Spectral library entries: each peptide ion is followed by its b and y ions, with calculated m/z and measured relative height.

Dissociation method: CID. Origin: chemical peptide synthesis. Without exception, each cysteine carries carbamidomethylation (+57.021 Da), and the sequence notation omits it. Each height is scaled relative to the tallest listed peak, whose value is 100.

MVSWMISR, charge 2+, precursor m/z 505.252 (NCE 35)
175.1190	5	y1
231.1162	22	b2
262.1510	10	y2
318.1482	7	b3
375.2350	12	y3
390.1971	7	y6^2
439.7313	8	y7^2
635.2680	7	b5
692.3549	12	y5
748.3521	7	b6
779.3868	100	y6
835.3841	4	b7
878.4553	7	y7

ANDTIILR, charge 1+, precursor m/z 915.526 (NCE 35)
301.1143	2	b3
401.2871	3	y3
402.1619	3	b4
514.3712	4	y4
515.2460	6	b5
615.4188	100	y5
628.3301	4	b6
730.4457	8	y6
741.4141	1	b7

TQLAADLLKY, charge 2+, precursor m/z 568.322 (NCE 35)
182.0812	16	y1
230.1135	50	b2
310.1761	38	y2
326.1892	1	y5^2
343.1976	24	b3
397.2263	2	y7^2
414.2347	10	b4
423.2602	7	y3
453.7684	2	y8^2
477.7846	29	b9^2
485.2718	9	b5
517.7977	5	y9^2
536.3442	10	y4
600.2988	7	b6
651.3712	10	y5
713.3828	11	b7
722.4083	21	y6
793.4454	50	y7
826.4669	79	b8
906.5295	100	y8
954.5618	33	b9

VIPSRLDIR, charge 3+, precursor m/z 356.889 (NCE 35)
175.1190	11	y1
213.1598	21	b2
288.2030	9	y2
333.7185	4	b6^2
336.7112	4	y5^2
391.2320	20	b7^2
428.7536	100	y7^2
447.7740	20	b8^2